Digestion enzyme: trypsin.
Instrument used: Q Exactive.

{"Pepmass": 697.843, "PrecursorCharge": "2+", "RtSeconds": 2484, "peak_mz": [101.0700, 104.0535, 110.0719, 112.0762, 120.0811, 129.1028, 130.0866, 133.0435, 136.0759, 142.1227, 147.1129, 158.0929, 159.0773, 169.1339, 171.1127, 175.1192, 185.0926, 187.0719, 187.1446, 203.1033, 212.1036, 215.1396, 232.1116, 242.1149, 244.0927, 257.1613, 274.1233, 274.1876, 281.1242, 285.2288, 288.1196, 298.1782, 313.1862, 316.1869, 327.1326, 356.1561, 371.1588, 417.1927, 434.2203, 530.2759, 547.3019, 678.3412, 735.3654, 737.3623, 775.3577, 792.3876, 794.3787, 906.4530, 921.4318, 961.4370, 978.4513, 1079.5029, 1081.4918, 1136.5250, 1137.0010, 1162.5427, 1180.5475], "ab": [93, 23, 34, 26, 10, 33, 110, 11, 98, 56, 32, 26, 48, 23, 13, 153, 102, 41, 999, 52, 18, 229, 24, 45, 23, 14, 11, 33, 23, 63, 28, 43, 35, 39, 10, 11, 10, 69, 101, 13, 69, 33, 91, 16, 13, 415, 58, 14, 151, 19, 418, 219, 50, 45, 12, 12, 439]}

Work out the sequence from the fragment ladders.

The precursor sits at m/z 697.843 with charge 2+, so the neutral mass is 1393.671 Da.

y ladder (C-terminus first), start = water + proton (19.018):
y1 175.1192: +156.1014 = R
y2 274.1876: +99.0684 = V
y3 434.2203: +160.0327 = C(+57.02)
y4 547.3019: +113.0816 = L/I
y5 678.3412: +131.0393 = M
y6 735.3654: +57.0242 = G
y7 792.3876: +57.0222 = G
y8 921.4318: +129.0442 = E
y9 978.4513: +57.0195 = G
y10 1079.5029: +101.0516 = T
y11 1180.5475: +101.0446 = T
MH+ - last y ion: 214.13 = possibly L/I + T

b ladder, starting at 1.007 for a proton, read from the N-terminus:
b2 215.1396: +214.1323 = possibly L/I + T
b3 316.1869: +101.0473 = T

Sequence with mass gaps: {214.1323}TTGEGGMLC(cam)VR. Mass does not tell L from I, so L stands for either.

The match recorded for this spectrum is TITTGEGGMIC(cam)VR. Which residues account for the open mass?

TI weighs 214.132, for the gap of 214.1323.
Its calculated mass is 1393.669 Da, and the precursor gives 1393.671.

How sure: 0.99
Fragment assignments: 104.0535 = immonium M, 133.0435 = immonium C(cam), 158.0929 = y1-NH3, 159.0773 = internal TG, 175.1192 = y1, 185.0926 = internal TT-H2O, 187.0719 = internal GE, 187.1446 = a2, 203.1033 = internal TT, 215.1396 = b2, 244.0927 = internal GEG, 257.1613 = y2-NH3, 274.1233 = internal IC(cam), 274.1876 = y2, 288.1196 = internal TGE, 298.1782 = b3-H2O, 316.1869 = b3, 417.1927 = y3-NH3, 434.2203 = y3, 530.2759 = y4-NH3, 547.3019 = y4, 678.3412 = y5, 735.3654 = y6, 775.3577 = y7-NH3, 792.3876 = y7, 921.4318 = y8, 978.4513 = y9, 1079.5029 = y10, 1162.5427 = y11-H2O, 1180.5475 = y11